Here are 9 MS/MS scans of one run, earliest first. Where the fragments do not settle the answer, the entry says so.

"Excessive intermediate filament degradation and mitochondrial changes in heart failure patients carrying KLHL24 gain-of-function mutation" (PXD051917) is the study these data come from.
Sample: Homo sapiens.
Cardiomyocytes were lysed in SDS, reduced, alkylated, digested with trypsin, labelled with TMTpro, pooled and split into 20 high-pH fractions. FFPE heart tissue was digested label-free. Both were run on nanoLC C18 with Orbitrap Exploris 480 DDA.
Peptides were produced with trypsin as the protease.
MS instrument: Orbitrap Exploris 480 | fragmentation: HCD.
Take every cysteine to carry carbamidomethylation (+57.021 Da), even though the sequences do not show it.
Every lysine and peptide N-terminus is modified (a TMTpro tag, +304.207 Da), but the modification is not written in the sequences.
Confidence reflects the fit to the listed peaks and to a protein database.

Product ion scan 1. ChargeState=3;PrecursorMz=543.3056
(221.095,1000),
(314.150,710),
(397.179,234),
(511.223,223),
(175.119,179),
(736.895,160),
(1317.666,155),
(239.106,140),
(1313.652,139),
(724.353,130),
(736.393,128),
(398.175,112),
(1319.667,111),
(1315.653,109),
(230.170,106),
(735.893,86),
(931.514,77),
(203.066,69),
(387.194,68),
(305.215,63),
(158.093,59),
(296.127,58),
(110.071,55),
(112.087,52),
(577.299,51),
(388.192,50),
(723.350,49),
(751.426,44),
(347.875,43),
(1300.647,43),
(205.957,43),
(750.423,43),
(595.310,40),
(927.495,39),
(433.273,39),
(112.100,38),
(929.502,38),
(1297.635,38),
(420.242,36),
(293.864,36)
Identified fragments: 175.119 y1, 305.215 intact tag, 158.093 y1-NH3, 112.087 R-NH3 immonium, 433.273 b1
Proposed peptide: QSSDKQNGR
Probability correct: 90%
Mods: only the fixed ones | Monoisotopic mass: 1626.8935 Da | Error: +0.9 ppm

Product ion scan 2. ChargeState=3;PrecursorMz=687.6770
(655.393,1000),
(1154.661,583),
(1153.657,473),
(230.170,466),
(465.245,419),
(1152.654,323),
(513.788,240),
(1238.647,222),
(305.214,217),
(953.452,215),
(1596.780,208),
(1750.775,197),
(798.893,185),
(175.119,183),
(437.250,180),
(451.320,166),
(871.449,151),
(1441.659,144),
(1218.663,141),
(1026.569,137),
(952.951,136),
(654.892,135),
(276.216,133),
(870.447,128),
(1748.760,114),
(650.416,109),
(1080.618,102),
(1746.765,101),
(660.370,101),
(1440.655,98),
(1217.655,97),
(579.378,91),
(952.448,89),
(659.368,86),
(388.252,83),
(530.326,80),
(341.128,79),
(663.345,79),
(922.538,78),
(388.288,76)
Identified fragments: 465.245 b1, 513.788 y6++, 1238.647 y8, 305.214 intact tag, 1596.780 y11, 798.893 y11++, 175.119 y1, 437.250 a1, 1026.569 y6, 663.345 b3
Proposed peptide: CPTCPDACSTKR
Probability correct: 90%
Mods: only the fixed ones | Monoisotopic mass: 2060.0098 Da | Error: -0.3 ppm

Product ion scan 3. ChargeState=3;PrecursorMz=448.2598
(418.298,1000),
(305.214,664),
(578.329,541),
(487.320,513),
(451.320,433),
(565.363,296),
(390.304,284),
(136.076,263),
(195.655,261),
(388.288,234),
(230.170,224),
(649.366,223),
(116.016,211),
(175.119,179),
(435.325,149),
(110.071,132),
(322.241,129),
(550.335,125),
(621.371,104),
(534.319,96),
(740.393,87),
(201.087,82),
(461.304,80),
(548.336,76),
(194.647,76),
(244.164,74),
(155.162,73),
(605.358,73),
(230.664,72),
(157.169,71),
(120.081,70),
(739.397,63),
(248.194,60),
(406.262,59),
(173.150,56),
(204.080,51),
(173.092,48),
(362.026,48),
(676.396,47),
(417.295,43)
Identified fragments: 305.214 intact tag, 578.329 b2, 451.320 y1, 565.363 y3, 649.366 b3, 550.335 a2, 621.371 a3, 548.336 y3-NH3, 676.396 y4-H2O
Proposed peptide: CLAEGGK
Probability correct: 80%

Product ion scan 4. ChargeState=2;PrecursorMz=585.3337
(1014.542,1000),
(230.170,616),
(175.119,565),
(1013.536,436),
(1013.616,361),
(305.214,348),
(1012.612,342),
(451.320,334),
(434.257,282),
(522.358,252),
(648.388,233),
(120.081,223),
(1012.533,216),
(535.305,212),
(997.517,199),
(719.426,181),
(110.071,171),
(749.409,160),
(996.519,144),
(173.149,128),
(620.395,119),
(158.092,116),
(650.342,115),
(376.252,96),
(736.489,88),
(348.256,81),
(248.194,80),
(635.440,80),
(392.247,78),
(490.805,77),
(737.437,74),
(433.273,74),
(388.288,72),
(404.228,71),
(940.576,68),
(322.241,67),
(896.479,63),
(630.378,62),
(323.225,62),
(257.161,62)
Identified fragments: 175.119 y1, 305.214 intact tag, 120.081 F immonium, 749.409 b5, 158.092 y1-NH3, 650.342 b4, 392.247 b1, 404.228 y3-NH3, 896.479 b6, 257.161 y2-NH3
Proposed peptide: SNGSVFVR
Probability correct: 99%
Mods: only the fixed ones | Monoisotopic mass: 1168.6525 Da | Error: +0.3 ppm

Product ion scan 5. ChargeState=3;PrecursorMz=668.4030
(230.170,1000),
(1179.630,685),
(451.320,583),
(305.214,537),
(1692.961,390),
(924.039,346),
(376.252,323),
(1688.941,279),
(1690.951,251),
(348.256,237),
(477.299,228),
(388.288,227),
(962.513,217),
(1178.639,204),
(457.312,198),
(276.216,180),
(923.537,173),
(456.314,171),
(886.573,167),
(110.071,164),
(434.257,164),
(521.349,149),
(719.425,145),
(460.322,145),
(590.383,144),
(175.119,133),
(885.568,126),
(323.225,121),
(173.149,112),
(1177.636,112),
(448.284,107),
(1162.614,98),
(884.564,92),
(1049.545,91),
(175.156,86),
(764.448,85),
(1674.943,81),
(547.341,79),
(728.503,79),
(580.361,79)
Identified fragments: 451.320 y1, 305.214 intact tag, 376.252 b1, 348.256 a1, 477.299 b2, 962.513 b6, 521.349 y4++, 719.425 b4, 590.383 b3, 1049.545 b7
Proposed peptide: ATLEQDSAKK
Probability correct: 99%
Mods: only the fixed ones | Monoisotopic mass: 2002.1880 Da | Error: -0.4 ppm

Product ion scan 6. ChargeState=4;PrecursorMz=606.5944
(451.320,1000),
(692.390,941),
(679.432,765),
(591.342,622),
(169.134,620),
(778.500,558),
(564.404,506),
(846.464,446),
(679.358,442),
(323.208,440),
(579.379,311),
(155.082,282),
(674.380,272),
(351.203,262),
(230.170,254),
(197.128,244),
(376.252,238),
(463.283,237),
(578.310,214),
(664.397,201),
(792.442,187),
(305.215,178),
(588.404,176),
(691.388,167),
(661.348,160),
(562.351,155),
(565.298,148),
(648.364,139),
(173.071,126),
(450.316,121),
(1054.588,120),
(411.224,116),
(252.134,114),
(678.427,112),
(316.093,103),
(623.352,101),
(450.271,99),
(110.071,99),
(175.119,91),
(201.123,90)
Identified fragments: 305.215 intact tag, 411.224 y7-NH3++, 623.352 b5++, 110.071 H immonium, 175.119 y1
Proposed peptide: EKYSELVQNHADLLR
Probability correct: 60%

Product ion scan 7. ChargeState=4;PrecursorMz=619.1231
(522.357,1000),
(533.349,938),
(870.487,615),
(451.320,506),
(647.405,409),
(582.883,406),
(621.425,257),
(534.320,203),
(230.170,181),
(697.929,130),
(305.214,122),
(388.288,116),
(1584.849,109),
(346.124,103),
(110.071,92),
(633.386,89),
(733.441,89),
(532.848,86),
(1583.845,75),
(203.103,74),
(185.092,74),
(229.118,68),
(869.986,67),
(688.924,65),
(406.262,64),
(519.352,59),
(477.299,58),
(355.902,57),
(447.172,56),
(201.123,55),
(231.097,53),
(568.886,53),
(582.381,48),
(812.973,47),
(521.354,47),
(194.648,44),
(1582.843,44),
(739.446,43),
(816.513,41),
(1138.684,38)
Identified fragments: 522.357 y2, 533.349 b5++, 870.487 b11++, 451.320 y1, 647.405 b7++, 582.883 b6++, 621.425 y3, 534.320 b3, 697.929 b8++, 305.214 intact tag, 346.124 TED internal, 633.386 b4, 203.103 TT internal, 185.092 TT-H2O internal, 229.118 VE internal, 688.924 b8-H2O++, 406.262 b1, 477.299 b2, 447.172 TTED internal, 201.123 VE-CO internal, 231.097 ET internal, 812.973 b10++, 739.446 b9-H2O++
Proposed peptide: TAGVKVETTEDLVAK
Probability correct: 99%
Mods: only the fixed ones | Monoisotopic mass: 2472.4621 Da | Error: +0.5 ppm

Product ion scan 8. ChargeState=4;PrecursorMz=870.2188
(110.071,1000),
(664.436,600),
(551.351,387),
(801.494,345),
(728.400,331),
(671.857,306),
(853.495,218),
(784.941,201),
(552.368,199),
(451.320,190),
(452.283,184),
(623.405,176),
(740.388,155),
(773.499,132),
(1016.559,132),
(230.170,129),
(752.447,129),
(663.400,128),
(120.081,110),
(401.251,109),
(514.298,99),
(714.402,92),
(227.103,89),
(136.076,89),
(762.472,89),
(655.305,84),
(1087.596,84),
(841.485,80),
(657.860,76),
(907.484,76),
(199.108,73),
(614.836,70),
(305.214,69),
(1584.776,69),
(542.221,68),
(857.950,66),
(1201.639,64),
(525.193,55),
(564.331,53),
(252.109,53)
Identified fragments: 110.071 H immonium, 664.436 b3, 551.351 b2, 801.494 b4, 728.400 b10++, 671.857 b9++, 853.495 y5, 784.941 b11++, 552.368 y2, 451.320 y1, 452.283 b1, 623.405 y3, 773.499 a4, 1016.559 y6, 752.447 y4, 120.081 F immonium, 401.251 b4++, 514.298 b6++, 227.103 PE internal, 136.076 Y immonium, 655.305 PESNNL internal, 1087.596 y7, 841.485 b12++, 199.108 PE-CO internal, 614.836 b8++, 305.214 intact tag, 542.221 PESNN internal, 1201.639 y8, 252.109 HN internal
Proposed peptide: FVIHPESNNLIIIETDHNAYTEATK
Probability correct: 99%
Mods: only the fixed ones | Monoisotopic mass: 3476.8437 Da | Error: +0.7 ppm
Likely interfering peptide: TTGVVLDSGDGVTHAVPIYEGFAM[Oxidation]PHSIMR [z=4] - 564.331 b3, 663.400 b4, 740.388 y6, 762.472 b5

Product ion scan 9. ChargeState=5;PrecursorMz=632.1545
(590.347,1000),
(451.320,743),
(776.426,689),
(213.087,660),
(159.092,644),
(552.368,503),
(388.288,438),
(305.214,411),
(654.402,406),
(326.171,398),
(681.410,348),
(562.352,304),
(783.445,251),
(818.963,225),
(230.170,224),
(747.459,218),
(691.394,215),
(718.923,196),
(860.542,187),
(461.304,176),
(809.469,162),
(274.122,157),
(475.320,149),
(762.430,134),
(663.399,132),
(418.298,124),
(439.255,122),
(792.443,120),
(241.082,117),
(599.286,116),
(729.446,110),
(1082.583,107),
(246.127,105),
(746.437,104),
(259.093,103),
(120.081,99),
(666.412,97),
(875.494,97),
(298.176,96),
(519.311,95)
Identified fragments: 590.347 b3, 451.320 y1, 776.426 b4, 213.087 PD internal, 159.092 W immonium, 552.368 y2, 305.214 intact tag, 654.402 b6++, 326.171 PDI internal, 681.410 y3, 562.352 a3, 783.445 b8++, 818.963 b9++, 691.394 KEE internal, 718.923 b7++, 809.469 y4, 274.122 LC internal, 475.320 b2, 762.430 KEEA internal, 663.399 y3-H2O, 439.255 PDIL internal, 792.443 y4-NH3, 241.082 EE-H2O internal, 599.286 PDILC internal, 1082.583 y6, 246.127 LC-CO internal, 259.093 EE internal, 875.494 b5
Proposed peptide: GLDWVKEEAPDILCLQETK
Probability correct: 99%
Mods: only the fixed ones | Monoisotopic mass: 3155.7358 Da | Error: +0.1 ppm